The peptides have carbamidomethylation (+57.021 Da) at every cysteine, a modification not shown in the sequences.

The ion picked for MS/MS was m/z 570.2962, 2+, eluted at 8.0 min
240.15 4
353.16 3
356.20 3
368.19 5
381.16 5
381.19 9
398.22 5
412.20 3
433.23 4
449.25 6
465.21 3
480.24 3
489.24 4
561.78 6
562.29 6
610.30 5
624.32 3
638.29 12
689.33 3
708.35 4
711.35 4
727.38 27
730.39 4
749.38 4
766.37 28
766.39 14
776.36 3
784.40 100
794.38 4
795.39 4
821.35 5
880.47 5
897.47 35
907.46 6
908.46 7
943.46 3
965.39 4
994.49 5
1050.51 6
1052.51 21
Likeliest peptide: AGNLGSLENHK, probability 0.90
Modifications: none
Formula: C47H78N16O17
Monoisotopic mass: 1138.5731 Da
Stretches of unproven order: A1-N3, S6-E8, N9-K11
Annotated peaks: 784.40 (y7) | 897.47 (y8) | 727.38 (y6) | 766.39 (y7-H2O) | 381.19 (y3-NH3) | 562.29 (prec-NH3 2+ iso1) | 561.78 (prec-NH3 2+) | 398.22 (y3) | 880.47 (y8-NH3) | 994.49 (y9-NH3) | 381.16 (internal ENH) | 356.20 (b4)

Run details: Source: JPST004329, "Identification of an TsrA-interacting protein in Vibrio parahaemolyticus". The sample: organism: Vibrio parahaemolyticus; strain: RIMD2210633. The digestion used trypsin.